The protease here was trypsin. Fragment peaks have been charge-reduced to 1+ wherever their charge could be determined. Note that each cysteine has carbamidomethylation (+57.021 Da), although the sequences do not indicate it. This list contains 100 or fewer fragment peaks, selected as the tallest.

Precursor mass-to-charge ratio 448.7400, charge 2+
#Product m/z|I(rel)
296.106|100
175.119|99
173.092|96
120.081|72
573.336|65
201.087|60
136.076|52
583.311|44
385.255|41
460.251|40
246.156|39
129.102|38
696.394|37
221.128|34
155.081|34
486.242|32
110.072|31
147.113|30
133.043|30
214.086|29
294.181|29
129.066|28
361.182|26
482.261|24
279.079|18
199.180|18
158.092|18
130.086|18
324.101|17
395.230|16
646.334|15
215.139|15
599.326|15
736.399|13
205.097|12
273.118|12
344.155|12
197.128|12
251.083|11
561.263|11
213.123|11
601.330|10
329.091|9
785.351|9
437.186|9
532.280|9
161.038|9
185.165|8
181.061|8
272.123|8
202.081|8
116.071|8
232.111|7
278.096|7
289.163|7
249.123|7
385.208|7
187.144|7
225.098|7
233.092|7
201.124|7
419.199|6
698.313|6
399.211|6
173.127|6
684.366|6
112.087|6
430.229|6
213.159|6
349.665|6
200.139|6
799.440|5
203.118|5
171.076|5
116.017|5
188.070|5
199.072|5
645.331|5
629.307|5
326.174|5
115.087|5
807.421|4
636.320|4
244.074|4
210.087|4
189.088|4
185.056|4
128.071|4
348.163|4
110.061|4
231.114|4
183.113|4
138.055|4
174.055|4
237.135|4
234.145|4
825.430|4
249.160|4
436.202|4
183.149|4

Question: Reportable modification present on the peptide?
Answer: No modifications to list.

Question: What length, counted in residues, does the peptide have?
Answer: 8 residues long.

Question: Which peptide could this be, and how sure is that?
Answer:
#1 AEITSTFK (99%)

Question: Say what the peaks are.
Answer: 173.092 is a2; 120.081 is imm F; 201.087 is b2; 583.311 is y5; 129.102 is y1-H2O; 696.394 is y6; 147.113 is y1; 294.181 is y2; 482.261 is y4; 130.086 is y1-NH3; 395.230 is y3; 807.421 is y7-H2O; 825.430 is y7

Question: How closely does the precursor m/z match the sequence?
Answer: The calculated m/z comes out at 448.7398, for an error of +0.4 ppm.